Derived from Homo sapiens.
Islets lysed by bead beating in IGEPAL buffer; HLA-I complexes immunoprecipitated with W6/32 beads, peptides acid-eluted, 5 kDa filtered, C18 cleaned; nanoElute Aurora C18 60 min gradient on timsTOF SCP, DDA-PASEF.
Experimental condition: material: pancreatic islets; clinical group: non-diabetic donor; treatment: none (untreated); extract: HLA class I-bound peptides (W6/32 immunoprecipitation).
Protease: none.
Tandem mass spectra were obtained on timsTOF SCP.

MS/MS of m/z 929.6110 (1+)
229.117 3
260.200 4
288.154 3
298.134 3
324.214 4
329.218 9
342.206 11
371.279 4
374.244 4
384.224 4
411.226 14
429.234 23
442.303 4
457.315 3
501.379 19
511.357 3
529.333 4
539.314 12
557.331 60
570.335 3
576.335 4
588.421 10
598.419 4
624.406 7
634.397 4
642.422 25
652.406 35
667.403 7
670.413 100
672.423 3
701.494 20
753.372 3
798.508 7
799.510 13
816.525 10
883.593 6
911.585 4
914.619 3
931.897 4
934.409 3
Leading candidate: LDLSKIKL
Match confidence: very strong, 99%
Could also be: none in contention
Molecular formula: C43H80N10O12; Bonds covered: 7 of 7; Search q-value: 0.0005; Taxon: Homo sapiens; Measured neutral mass: 928.604 Da
Fragment matches:
229.117 3 b2
260.200 4 y2
288.154 3 ?
298.134 3 ?
324.214 4 ?
329.218 9 LSK internal
342.206 11 b3
371.279 4 ?
374.244 4 ?
384.224 4 ?
411.226 14 b4-H2O
429.234 23 b4
442.303 4 LSKI internal
457.315 3 SKIK internal
501.379 19 y4
511.357 3 ?
529.333 4 a5
539.314 12 b5-H2O
557.331 60 b5
570.335 3 ?
576.335 4 ?
588.421 10 y5
598.419 4 ?
624.406 7 ?
634.397 4 ?
642.422 25 a6
652.406 35 b6-H2O
667.403 7 ?
670.413 100 b6
672.423 3 ?
701.494 20 y6
753.372 3 ?
798.508 7 b7
799.510 13 y7-NH3
816.525 10 y7
883.593 6 ?
911.585 4 precursor-H2O
914.619 3 ?
931.897 4 ?
934.409 3 ?